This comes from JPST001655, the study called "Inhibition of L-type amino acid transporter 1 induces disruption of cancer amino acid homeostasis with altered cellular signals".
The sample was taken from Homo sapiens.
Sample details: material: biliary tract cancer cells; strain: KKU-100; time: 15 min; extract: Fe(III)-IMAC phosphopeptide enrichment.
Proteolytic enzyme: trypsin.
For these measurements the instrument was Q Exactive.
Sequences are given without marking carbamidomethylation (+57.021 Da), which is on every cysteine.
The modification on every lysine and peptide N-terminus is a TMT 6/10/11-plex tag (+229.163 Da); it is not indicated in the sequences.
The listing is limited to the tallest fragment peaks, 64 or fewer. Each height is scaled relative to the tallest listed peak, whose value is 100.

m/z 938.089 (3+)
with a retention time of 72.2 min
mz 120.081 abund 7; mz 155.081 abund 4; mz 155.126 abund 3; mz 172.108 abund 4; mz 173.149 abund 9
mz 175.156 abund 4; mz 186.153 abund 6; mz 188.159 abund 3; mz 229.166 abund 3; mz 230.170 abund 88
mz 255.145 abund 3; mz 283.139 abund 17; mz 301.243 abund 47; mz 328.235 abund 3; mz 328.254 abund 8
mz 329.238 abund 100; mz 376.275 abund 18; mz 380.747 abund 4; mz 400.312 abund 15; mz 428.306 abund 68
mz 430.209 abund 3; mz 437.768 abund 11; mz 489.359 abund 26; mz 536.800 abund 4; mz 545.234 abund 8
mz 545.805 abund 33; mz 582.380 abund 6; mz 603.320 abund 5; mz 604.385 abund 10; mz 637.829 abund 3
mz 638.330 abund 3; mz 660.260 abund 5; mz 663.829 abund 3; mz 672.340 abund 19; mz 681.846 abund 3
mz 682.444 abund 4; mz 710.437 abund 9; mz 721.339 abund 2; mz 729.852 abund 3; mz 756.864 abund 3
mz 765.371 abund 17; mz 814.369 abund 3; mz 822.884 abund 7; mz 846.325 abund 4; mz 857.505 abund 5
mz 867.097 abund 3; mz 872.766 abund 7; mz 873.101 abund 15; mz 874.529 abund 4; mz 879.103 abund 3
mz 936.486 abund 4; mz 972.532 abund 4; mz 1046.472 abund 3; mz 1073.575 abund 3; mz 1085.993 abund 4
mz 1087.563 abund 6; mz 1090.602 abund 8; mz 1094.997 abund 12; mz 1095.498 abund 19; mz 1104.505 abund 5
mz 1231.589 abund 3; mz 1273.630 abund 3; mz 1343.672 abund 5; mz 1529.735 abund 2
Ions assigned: 376.28 = y1 +K, 489.36 = y2 +L, 604.39 = y3 +D, 380.75 = y4++ +R, 874.53 = y5 +N, 437.77 = y5++, 1090.60 = y7 +SE, 545.81 = y7++, 603.32 = y8++ +D, 329.24 = b1 +V, 428.31 = b2 +V, 582.38 = b4 +PG, 710.44 = b5 +Q, 857.51 = b6 +F, 972.53 = b7 +D, 1087.56 = b8 +D, 1273.63 = b10 +AD, 1073.58 = y7-NH3, 536.80 = y7-H2O++, 637.83 = y9-H3PO4++, 301.24 = a1, 400.31 = a2, 682.44 = a5, 155.08 = internal PG, 283.14 = internal PGQ, 430.21 = internal PGQF, 545.23 = internal PGQFD, 660.26 = internal PGQFDD, 120.08 = immonium F, 230.17 = whole tag, 638.33 = y9-H3PO4++ isotope
Likeliest peptide: VVPGQFDDADS[Phospho]S[Phospho]DSENRDLK (near certain, 99%)
Modified residues: phosphorylation on S11 and phosphorylation on S12 | Formula: C106[13C]8H182N28[15N]2O48P2 | Matched intensity: 73% | Cleavages seen: 15 of 19 | Protein: Serine/threonine-protein kinase RIO1 (RIOK1, Q9BRS2) | Protein positions: 11-30 | Stretches of unproven order: P3-G4, A9-D10, S14-E15